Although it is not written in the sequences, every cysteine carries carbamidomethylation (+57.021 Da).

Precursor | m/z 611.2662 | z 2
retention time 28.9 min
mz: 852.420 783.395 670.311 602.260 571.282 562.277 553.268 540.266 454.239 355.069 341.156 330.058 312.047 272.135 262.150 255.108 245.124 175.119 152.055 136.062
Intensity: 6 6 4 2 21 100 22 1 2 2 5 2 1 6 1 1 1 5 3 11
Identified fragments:
y1 +R: 175.119
y2 +S: 262.150
y6: 670.311
y7 +L: 783.395
b2 +RD: 272.135
y2-NH3: 245.124
y8-H3PO4: 852.420
b2-NH3: 255.108
b3-H3PO4: 341.156
b4-H3PO4: 454.239
parent-H3PO4^2: 562.277
parent-H2O^2: 602.260
Assignment: RDS(+79.97)LGTYSSR [99%]
Modified residues: phosphorylation on S3 | Elemental formula: C46H77N16O21P | Calculated monoisotopic mass: 1220.5187 Da | Mass error: -0.7 ppm | Intensity explained: 69% | Cleavages seen: 5 of 9 | Source protein: 182 kDa tankyrase-1-binding protein (TNKS1BP1, Q9C0C2) | Location: 870-879 | Taxon: Homo sapiens

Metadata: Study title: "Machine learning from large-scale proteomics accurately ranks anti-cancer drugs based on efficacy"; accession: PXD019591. In terms of species, the sample is from Homo sapiens. Sample details: material: cancer cell line. Proteins were proteolysed with trypsin. Analysis was carried out on Q Exactive Plus.